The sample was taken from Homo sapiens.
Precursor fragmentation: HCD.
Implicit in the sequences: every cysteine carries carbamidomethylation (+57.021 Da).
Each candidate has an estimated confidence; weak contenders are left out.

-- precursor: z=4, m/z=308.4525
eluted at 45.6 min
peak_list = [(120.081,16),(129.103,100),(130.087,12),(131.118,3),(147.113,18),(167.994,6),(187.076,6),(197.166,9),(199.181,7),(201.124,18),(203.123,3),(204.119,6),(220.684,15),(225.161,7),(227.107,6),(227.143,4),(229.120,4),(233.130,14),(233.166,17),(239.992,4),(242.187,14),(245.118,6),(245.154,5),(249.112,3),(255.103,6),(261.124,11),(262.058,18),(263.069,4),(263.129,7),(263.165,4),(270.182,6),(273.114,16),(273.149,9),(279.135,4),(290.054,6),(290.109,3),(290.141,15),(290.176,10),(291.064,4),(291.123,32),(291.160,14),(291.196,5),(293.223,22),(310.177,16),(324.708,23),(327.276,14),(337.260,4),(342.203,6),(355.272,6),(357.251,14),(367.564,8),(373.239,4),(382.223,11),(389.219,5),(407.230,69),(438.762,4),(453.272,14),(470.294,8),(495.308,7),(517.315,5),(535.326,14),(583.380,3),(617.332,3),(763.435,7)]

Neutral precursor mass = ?
A neutral mass of 1229.781 Da follows from (m/z − 1.00728) × 4.

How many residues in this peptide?
10 residues.

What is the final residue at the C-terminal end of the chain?
It is lysine (K).

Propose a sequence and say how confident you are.
- IKLLDLKPYK - 99%

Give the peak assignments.
129.103 = y1-18, 130.087 = y1-17, 147.113 = y1, 204.119 = y3^2, 225.161 = b2-17, 242.187 = b2, 310.177 = y2, 324.708 = y5^2, 327.276 = a3, 337.260 = b3-18, 342.203 = internal-LLD, 355.272 = b3, 373.239 = y9^3, 382.223 = y6^2, 389.219 = y3-18, 407.230 = y3, 438.762 = y7^2, 495.308 = y8^2, 517.315 = y4-18, 535.326 = y4, 583.380 = b5, 763.435 = y6